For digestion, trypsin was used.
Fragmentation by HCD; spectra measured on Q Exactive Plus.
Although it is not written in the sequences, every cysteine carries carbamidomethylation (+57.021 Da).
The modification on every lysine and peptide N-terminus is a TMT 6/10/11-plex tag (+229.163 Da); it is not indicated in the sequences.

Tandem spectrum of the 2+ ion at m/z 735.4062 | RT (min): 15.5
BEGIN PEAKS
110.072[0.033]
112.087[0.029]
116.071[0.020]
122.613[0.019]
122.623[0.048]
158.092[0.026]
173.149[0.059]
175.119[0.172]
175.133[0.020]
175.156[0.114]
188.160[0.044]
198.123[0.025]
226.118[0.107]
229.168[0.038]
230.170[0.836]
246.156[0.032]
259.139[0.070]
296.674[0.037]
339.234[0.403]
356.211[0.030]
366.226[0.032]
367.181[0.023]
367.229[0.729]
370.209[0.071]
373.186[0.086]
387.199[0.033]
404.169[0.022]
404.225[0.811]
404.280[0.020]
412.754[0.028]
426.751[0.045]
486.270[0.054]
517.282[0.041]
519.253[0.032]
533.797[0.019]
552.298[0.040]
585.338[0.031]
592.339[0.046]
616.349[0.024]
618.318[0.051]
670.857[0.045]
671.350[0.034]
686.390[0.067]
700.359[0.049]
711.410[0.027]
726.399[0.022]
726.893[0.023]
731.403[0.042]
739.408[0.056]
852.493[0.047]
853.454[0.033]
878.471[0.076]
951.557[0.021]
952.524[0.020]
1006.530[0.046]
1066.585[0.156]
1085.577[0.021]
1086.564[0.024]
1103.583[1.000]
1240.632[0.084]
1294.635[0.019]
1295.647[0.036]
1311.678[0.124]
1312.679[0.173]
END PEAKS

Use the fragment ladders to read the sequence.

Precursor at m/z 735.4062 and 2+, hence neutral mass 1468.798 Da.

Beginning at water plus a proton (19.018), read the y ions from the C-terminus:
y1 175.119: +156.101 = R
y? 404.225: +229.106 = a gap that may be Q + T (this step gives no order)
y? 519.253: +115.028 = D
y? 618.318: +99.065 = V
y? 731.403: +113.085 = L/I
y? 878.471: +147.068 = F
y? 1006.530: +128.059 = Q
y? 1103.583: +97.053 = P
Step from the last y ion to MH+: 366.22 = H with the terminal +229.16

Start at 1.007 (a proton) and follow the b series from the N-terminus:
b1 367.229: +366.222 = H with the terminal +229.16
b3 592.339: +225.110 = a gap that may be P + Q (this step gives no order)
b4 739.408: +147.069 = F
b5 852.493: +113.085 = L/I
b6 951.557: +99.064 = V
b7 1066.585: +115.028 = D

So far the sequence reads HPQFLVD<gap 229.106>R, with masses in place of the unread parts. Read L as L or I.

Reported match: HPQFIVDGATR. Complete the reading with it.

GAT weighs 229.106, for the gap of 229.106.
Whole peptide: calculated 1468.799 Da, measured 1468.798.

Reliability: 99%
Assignments: 110.072 immonium H | 112.087 immonium R-17 | 158.092 y1-17 | 175.119 y1 | 198.123 PQ-28 internal | 226.118 PQ internal | 230.170 cleaved tag | 259.139 y2-17 | 339.234 a1 | 367.229 b1 | 373.186 PQF internal | 387.199 y4-17 | 404.225 y4 | 426.751 b5^2 | 486.270 PQFI internal | 519.253 y5 | 533.797 b7^2 | 552.298 y10^2 | 585.338 PQFIV internal | 592.339 b3 | 618.318 y6 | 711.410 a4 | 726.399 parent-18^2 | 726.893 parent-17^2 | 731.403 y7 | 739.408 b4 | 852.493 b5 | 878.471 y8 | 951.557 b6 | 1006.530 y9 | 1066.585 b7 | 1085.577 y10-18 | 1086.564 y10-17 | 1103.583 y10